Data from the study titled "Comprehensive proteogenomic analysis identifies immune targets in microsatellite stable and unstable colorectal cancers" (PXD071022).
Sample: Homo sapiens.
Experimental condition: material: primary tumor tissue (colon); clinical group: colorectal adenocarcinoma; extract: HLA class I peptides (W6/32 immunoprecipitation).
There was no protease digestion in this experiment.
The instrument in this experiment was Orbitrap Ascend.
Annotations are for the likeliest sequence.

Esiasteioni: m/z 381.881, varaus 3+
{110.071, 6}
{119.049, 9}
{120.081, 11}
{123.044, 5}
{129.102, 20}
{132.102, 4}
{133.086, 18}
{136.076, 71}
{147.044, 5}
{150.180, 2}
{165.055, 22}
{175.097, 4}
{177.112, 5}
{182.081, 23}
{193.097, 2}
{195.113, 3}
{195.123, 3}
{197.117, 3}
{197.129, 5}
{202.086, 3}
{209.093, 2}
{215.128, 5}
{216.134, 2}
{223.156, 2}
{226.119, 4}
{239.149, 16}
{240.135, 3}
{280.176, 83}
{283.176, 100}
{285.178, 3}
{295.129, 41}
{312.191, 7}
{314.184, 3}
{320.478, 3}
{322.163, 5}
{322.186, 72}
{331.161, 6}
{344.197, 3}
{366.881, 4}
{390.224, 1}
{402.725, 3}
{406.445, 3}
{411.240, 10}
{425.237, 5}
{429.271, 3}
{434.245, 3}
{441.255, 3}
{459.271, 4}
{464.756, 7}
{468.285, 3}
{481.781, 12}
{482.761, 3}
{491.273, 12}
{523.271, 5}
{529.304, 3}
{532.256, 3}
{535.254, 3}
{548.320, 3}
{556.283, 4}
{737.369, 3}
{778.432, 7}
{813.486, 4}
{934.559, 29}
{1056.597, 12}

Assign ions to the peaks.
182.08 = y1, 464.76 = y7(2+), 1056.60 = y8, 216.13 = b2, 778.43 = b6, 425.24 = b7(2+), 481.78 = b8(2+), 136.08 = imm(Y)

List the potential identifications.
SKRYSRALY [high]

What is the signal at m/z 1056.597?
The annotation at m/z 1056.597 is y8, which stands for the last 8 residues (KRYSRALY), charge 1+.